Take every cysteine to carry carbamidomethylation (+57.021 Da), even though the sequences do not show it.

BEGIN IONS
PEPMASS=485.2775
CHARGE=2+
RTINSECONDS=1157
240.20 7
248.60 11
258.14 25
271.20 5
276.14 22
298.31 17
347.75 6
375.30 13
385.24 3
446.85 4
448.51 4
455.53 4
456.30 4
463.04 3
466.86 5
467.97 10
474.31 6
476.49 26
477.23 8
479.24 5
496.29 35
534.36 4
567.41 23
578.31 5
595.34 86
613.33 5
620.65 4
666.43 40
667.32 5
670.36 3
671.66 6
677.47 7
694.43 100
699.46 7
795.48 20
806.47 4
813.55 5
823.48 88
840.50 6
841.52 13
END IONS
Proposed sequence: RNPQVVEK
Probability correct: 99%
Modified residues: none
Molecular formula: C41H72N14O13
Precursor error: +0.1 ppm
Share of listed intensity explained: 85%
Cleavages seen: 6 of 7
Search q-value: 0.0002
Ion assignments: {"b6": 694.43, "b7": 823.48, "b5": 595.34, "a6": 666.43, "b4": 496.29, "prec-H2O(2+)": 476.49, "y2-H2O": 258.14, "a5": 567.41, "y2": 276.14, "y7-H2O or a7": 795.48, "b5(2+)": 298.31, "y3": 375.30, "b4(2+)": 248.60, "y6": 699.46, "b6-NH3": 677.47, "y4": 474.31, "b4-NH3": 479.24, "b5-NH3": 578.31, "y7": 813.55, "b2": 271.20, "y4-H2O": 456.30, "b7-NH3": 806.47}

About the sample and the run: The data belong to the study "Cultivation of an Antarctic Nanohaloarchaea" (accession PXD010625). Conditions of this sample: run type: fraction series; organism: Candidatus Nanohaloarchaeum antarcticus with Halorubrum lacusprofundi (enrichment co-culture); material: cells (whole cell protein extract); extract: SDS-PAGE gel slice, in-gel trypsin digest; fraction: gel slice 95-175 kDa. Digestion enzyme: trypsin. Data were collected on Orbitrap Fusion Lumos. Fragment masses are of low resolution, good to about 0.5 m/z.